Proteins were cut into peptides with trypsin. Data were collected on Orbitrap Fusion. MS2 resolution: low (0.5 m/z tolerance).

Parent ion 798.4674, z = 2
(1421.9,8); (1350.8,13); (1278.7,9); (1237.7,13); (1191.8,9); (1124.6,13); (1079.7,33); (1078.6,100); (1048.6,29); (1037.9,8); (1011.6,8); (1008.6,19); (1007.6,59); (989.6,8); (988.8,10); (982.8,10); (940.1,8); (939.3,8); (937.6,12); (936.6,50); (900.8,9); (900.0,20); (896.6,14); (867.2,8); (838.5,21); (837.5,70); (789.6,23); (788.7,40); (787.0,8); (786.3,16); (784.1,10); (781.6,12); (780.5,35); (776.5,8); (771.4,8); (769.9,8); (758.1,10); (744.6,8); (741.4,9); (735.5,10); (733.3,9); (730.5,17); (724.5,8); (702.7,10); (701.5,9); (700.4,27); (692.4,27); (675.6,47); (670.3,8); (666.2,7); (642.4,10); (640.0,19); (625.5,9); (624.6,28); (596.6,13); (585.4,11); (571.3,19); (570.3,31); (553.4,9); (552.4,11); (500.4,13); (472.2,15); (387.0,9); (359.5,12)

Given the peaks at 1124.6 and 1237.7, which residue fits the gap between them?
The observed gap, 113.1, agrees with the residue mass of leucine or isoleucine (L/I), 113.1.

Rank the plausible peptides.
FVASIAAVHDIILAR
Reliability: almost certain, 99%

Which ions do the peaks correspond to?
[(472.2, "y4"), (585.4, "y5"), (596.6, "y11(2+)"), (640.0, "y12(2+)"), (642.4, "b7-18"), (675.6, "y13(2+)"), (700.4, "y6"), (701.5, "y6 M+1"), (741.4, "b8-18"), (837.5, "y7"), (838.5, "y7 M+1"), (896.6, "b9"), (936.6, "y8"), (937.6, "y8 M+1"), (1007.6, "y9"), (1008.6, "y9 M+1"), (1011.6, "b10"), (1078.6, "y10"), (1079.7, "y10 M+1"), (1124.6, "b11"), (1191.8, "y11"), (1237.7, "b12"), (1278.7, "y12"), (1350.8, "b13"), (1421.9, "b14")]

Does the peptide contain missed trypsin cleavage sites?
None present.

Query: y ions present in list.
y4, y5, y6, y7, y8, y9, y10, y11, y12 and y13.

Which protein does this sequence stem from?
Lipoxygenase (KP509_07G087700, A0A8T2UK21), residues 770 to 784.